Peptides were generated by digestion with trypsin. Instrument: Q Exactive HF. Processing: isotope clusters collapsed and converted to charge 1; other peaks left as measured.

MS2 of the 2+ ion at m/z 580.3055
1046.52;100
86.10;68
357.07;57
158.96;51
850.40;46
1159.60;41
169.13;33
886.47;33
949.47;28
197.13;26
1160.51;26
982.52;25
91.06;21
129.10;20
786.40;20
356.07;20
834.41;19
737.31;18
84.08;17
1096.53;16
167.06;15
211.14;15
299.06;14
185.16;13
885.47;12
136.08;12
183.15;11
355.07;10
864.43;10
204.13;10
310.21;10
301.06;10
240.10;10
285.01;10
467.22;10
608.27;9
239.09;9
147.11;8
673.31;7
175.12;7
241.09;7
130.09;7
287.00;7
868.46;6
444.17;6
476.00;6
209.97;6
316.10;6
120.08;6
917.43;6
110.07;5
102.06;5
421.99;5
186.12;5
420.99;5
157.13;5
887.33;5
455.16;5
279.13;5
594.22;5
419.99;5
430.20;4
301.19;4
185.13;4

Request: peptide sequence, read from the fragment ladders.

The precursor ion at m/z 580.3055 carries charge 2+, so its neutral mass is 1158.596 Da.

y-ion ladder, read starting at the C-terminus, from H2O plus a proton (19.018):
y1 147.11: +128.09 = K
y2 204.13: +57.02 = G
y ion 608.27: +404.14 = an unread stretch
y ion 737.31: +129.04 = E
y ion 850.40: +113.09 = L/I
y ion 949.47: +99.07 = V
y ion 1046.52: +97.05 = P
Gap from the last y ion to MH+: 113.08 = L/I

Series: b; read from: N-terminus; start: a proton (1.007):
b2 211.14: +210.13 = maybe L/I + P; order not shown
b3 310.21: +99.07 = V

These singly charged ions give only part of the sequence: LPVLE<gap 404.14>GK. Leu and Ile weigh the same, so both are written L.

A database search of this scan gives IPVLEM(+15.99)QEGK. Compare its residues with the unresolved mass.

M(+15.99)QE weighs 404.137, for the gap of 404.14.
The whole peptide comes to 1158.595 Da, against 1158.596 measured.

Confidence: secure
Fragment ions:
m/z 84.08: immonium K-NH3
m/z 86.10: immonium L/I
m/z 102.06: immonium E
m/z 129.10: y1-H2O
m/z 130.09: y1-NH3
m/z 147.11: y1
m/z 183.15: a2
m/z 186.12: y2-H2O
m/z 204.13: y2
m/z 211.14: b2
m/z 310.21: b3
m/z 608.27: y5
m/z 673.31: y6-CH4SO
m/z 737.31: y6
m/z 786.40: y7-CH4SO
m/z 850.40: y7
m/z 885.47: y8-CH4SO
m/z 949.47: y8
m/z 982.52: y9-CH4SO
m/z 1046.52: y9
m/z 1159.60: prec